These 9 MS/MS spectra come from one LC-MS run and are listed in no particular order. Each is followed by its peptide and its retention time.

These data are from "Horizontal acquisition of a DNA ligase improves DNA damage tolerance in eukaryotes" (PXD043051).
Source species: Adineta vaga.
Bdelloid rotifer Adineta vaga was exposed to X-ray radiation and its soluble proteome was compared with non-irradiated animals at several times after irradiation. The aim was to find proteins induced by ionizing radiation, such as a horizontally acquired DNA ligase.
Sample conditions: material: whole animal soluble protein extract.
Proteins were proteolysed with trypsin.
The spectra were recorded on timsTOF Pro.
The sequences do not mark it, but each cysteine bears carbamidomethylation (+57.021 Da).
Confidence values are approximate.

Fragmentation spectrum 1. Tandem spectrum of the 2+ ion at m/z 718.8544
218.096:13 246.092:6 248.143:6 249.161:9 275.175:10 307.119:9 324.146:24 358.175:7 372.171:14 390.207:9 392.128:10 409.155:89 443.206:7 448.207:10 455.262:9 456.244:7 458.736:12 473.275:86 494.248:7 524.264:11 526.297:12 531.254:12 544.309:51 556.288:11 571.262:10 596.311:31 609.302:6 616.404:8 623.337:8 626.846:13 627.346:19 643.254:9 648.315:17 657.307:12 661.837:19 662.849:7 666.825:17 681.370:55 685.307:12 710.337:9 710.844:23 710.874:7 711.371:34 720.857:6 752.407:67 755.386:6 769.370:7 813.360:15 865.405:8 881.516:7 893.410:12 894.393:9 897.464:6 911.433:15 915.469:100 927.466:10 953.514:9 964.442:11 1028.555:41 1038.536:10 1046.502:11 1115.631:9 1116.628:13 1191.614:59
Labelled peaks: 218.096 (a2), 246.092 (b2), 275.175 (y2), 372.171 (internal YAH), 392.128 (b3-NH3), 409.155 (b3), 443.206 (internal YAHA), 455.262 (y4-H2O), 456.244 (y4-NH3), 473.275 (y4), 526.297 (y5-H2O), 531.254 (b9^2), 544.309 (y5), 571.262 (internal MYIY), 596.311 (y10^2), 657.307 (a5), 661.837 (y11^2), 681.370 (y6), 685.307 (b5), 710.337 (p-NH3^2), 752.407 (y7), 865.405 (a7), 893.410 (b7), 897.464 (y8-H2O), 915.469 (y8), 964.442 (b8), 1028.555 (y9), 1191.614 (y10)
Match: NMYIYAHAPTQK
Match probability: 0.99
Recorded at 27.2 min

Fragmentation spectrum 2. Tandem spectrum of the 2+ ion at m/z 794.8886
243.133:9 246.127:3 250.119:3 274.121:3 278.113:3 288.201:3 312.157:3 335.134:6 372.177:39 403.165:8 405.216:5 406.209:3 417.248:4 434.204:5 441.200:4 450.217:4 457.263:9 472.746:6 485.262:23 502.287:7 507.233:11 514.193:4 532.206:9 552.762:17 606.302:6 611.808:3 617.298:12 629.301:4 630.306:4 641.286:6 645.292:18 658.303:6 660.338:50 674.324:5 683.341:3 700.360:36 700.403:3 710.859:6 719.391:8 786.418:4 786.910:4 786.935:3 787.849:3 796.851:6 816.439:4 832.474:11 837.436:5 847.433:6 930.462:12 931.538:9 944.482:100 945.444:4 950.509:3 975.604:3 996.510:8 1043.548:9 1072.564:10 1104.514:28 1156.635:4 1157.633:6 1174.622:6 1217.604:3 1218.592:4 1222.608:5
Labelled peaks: 243.133 (b2), 246.127 (internal LC-CO), 274.121 (internal LC), 288.201 (y2), 372.177 (b3), 403.165 (internal ELC), 417.248 (y3), 457.263 (a4), 472.746 (y8^2), 485.262 (b4), 532.206 (internal EELC), 552.762 (y9^2), 617.298 (a5), 645.292 (b5), 683.341 (y6-NH3), 700.360 (y6), 847.433 (y7), 944.482 (y8), 1104.514 (y9), 1217.604 (y10)
Match: LEELCPFPADELR
Match probability: 0.99
Likely also present: VSDINEVILVGGMSR, charge 2, m/z 794.92; its peaks: 450.217 (y4), 507.233 (y5), 606.302 (y6), 658.303 (b6), 719.391 (y7), 832.474 (y8), 931.538 (y9), 1174.622 (y11)
Recorded at 67.4 min

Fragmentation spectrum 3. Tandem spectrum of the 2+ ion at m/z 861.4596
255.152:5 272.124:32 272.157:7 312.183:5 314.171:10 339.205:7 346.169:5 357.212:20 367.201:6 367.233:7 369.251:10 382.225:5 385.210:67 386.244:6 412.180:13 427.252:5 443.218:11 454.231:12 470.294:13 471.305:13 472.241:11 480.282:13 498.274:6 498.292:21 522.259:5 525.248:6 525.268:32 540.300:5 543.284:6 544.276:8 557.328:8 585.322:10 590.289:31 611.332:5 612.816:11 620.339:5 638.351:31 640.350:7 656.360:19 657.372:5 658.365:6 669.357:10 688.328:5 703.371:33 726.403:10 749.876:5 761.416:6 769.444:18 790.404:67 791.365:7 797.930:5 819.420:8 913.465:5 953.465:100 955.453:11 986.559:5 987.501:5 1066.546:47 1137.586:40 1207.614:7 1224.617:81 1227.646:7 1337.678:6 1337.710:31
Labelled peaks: 272.124 (b3), 357.212 (a4), 367.201 (b4-H2O), 369.251 (internal AALI), 385.210 (b4), 443.218 (y3), 470.294 (a5), 480.282 (b5-H2O), 498.292 (b5), 525.268 (y8-NH3^2), 557.328 (a6), 585.322 (b6), 590.289 (y4), 612.816 (y10^2), 638.351 (b7-H2O), 656.360 (b7), 669.357 (y11^2), 703.371 (y5), 761.416 (y13^2), 769.444 (b8), 790.404 (y6), 953.465 (y7), 1066.546 (y8), 1137.586 (y9), 1224.617 (y10), 1337.710 (y11)
Match: EAALISAIYSIFMHR
Match probability: 0.99
Recorded at 96.7 min

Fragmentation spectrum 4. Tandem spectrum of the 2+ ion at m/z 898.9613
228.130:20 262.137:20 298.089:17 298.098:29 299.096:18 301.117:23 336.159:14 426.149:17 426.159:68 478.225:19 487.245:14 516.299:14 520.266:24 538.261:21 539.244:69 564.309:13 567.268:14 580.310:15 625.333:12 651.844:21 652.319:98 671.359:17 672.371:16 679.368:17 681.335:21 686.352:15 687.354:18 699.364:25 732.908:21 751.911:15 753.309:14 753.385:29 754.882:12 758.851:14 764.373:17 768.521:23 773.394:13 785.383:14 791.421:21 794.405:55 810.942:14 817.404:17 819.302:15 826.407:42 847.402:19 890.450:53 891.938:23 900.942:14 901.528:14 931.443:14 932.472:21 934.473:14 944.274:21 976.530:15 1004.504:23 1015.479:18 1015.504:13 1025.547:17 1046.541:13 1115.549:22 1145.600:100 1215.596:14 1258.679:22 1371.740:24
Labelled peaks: 262.137 (y2), 298.098 (b2), 426.159 (b3), 478.225 (y4-H2O), 539.244 (b4), 567.268 (y5), 652.319 (b5), 686.352 (b12-NH3^2), 753.385 (b6), 794.405 (y7), 817.404 (b14-NH3^2), 890.450 (p-NH3^2), 1145.600 (y10), 1258.679 (y11), 1371.740 (y12)
Match: CHQLLTIHNLASFDK
Match probability: 0.98
Recorded at 47.2 min

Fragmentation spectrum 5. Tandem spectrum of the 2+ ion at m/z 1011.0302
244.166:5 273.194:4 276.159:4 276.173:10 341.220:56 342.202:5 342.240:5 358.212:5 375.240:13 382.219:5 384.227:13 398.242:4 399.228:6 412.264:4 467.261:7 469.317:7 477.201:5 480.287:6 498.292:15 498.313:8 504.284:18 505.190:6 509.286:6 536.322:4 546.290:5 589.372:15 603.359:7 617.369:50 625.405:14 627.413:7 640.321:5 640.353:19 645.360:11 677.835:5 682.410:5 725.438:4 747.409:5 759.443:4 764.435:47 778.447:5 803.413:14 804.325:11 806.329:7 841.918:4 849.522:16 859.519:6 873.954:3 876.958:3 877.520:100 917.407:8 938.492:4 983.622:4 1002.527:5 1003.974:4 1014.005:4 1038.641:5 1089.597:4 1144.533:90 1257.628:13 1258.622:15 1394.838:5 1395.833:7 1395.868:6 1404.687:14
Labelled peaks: 244.166 (y2), 276.173 (b2), 341.220 (y3), 342.202 (internal VEL), 358.212 (b3-NH3), 375.240 (b3), 504.284 (b4), 589.372 (a5), 617.369 (b5), 640.353 (y6), 747.409 (b6-NH3), 764.435 (b6), 803.413 (y7), 849.522 (a7), 859.519 (b7-H2O), 877.520 (b7), 1002.527 (p-NH3^2), 1089.597 (b9), 1144.533 (y10), 1257.628 (y11), 1258.622 (y11 M+1), 1404.687 (y12)
Match: FKVELFLPDEYPMAPPK
Match probability: 0.99
Recorded at 80.1 min

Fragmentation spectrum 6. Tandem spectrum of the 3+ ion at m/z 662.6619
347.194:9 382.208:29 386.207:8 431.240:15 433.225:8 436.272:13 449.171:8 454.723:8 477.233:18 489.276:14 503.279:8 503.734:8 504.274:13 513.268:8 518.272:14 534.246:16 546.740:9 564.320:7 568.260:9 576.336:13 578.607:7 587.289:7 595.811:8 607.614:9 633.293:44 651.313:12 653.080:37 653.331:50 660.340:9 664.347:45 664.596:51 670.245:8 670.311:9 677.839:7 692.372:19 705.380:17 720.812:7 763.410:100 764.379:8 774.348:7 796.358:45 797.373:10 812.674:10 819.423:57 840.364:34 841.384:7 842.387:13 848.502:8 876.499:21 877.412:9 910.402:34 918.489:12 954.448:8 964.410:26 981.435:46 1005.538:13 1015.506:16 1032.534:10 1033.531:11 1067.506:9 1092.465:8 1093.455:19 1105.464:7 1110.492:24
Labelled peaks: 382.208 (b7^2), 431.240 (y3), 503.279 (b9^2), 518.272 (y4), 546.740 (y9-H2O^2), 564.320 (b5), 587.289 (b11-NH3^2), 595.811 (b11^2), 633.293 (y5), 692.372 (b6), 763.410 (b7), 796.358 (y6), 842.387 (b15^2), 848.502 (a8), 876.499 (b8), 910.402 (y7), 964.410 (y8-NH3), 981.435 (y8), 1005.538 (b9), 1092.465 (y9-H2O), 1093.455 (y9-NH3), 1110.492 (y9)
Match: LHAIEQAIEANYDSQQR
Match probability: 0.99
Recorded at 41.7 min

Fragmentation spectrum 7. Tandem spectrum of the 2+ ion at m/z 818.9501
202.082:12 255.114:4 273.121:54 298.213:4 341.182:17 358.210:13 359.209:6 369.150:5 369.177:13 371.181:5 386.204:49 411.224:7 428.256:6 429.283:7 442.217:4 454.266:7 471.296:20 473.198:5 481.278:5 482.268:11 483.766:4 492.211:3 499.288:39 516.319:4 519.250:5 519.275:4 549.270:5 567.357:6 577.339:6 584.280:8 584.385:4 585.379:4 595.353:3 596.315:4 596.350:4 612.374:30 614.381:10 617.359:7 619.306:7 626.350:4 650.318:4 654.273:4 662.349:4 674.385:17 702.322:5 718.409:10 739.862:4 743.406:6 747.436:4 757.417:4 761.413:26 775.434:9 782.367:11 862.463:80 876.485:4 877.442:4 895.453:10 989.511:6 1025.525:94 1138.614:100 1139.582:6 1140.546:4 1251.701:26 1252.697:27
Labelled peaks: 202.082 (b2), 255.114 (b3-H2O), 273.121 (b3), 298.213 (internal ALI), 358.210 (a4), 369.177 (b4-NH3), 386.204 (b4), 429.283 (y4), 471.296 (a5), 481.278 (b5-H2O), 482.268 (b5-NH3), 499.288 (b5), 516.319 (y5), 595.353 (b6-NH3), 612.374 (b6), 617.359 (y6), 626.350 (y12^2), 674.385 (y7), 718.409 (y14^2), 743.406 (y8-H2O), 757.417 (b7-H2O), 761.413 (y8), 775.434 (b7), 862.463 (y9), 876.485 (b8), 1025.525 (y10), 1138.614 (y11), 1251.701 (y12), 1252.697 (y12 M+1)
Match: SNALIIYTSGTSGKPK
Match probability: 0.99
Recorded at 32.2 min

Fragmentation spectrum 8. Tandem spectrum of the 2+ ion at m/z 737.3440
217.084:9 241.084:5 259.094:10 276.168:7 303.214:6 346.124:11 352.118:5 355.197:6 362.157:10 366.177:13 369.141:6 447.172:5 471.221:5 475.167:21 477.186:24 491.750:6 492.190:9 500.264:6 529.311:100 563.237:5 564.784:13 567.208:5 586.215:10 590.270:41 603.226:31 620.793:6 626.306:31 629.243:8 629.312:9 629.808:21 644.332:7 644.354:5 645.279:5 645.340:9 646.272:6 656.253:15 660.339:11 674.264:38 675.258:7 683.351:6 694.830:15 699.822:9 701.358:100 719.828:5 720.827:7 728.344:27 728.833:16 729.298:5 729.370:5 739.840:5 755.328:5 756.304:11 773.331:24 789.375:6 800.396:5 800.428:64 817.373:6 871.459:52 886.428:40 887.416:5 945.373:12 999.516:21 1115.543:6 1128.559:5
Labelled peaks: 217.084 (b2), 241.084 (internal EE-H2O), 259.094 (internal EE), 303.214 (y2), 346.124 (b3), 355.197 (internal PEK), 447.172 (a4), 475.167 (b4), 491.750 (y9-NH3^2), 500.264 (y9^2), 529.311 (y4), 564.784 (y10^2), 603.226 (b5), 620.793 (y11-NH3^2), 629.312 (y11^2), 644.332 (y5), 656.253 (b6-H2O), 674.264 (b6), 683.351 (y6-H2O), 701.358 (y6), 728.344 (p-H2O^2), 728.833 (p-NH3^2), 755.328 (b7-H2O), 756.304 (b7-NH3), 773.331 (b7), 800.428 (y7), 871.459 (y8), 945.373 (b9), 999.516 (y9), 1128.559 (y10)
Match: SEEEQAVGDPEKR
Match probability: 0.99
Recorded at 10.9 min

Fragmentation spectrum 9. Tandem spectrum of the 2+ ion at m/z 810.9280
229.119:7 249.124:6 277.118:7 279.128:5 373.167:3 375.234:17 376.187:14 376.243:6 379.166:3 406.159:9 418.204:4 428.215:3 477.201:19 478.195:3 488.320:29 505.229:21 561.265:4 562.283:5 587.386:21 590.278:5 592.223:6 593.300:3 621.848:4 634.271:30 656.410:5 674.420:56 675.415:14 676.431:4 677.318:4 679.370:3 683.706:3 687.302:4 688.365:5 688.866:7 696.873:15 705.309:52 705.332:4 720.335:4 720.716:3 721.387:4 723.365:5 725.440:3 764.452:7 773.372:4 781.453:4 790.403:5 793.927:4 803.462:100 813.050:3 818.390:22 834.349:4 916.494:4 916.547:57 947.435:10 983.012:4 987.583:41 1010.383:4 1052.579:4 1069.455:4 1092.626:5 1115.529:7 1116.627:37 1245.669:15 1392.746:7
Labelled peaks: 229.119 (b2), 249.124 (internal FE-CO), 277.118 (internal FE), 375.234 (y3), 376.187 (b3), 406.159 (internal FEE), 477.201 (internal FEEA), 488.320 (y4), 505.229 (b4), 587.386 (y5), 634.271 (b5), 656.410 (y6-H2O), 674.420 (y6), 677.318 (a6), 687.302 (b6-H2O), 688.365 (y12-NH3^2), 688.866 (y12-NH3^2 M+1), 696.873 (y12^2), 705.309 (b6), 790.403 (a7), 803.462 (y7), 818.390 (b7), 916.547 (y8), 947.435 (b8), 987.583 (y9), 1115.529 (b10-H2O), 1116.627 (y10), 1245.669 (y11), 1392.746 (y12)
Match: DIFEEAIESVLTVR
Match probability: 0.99
Recorded at 99.6 min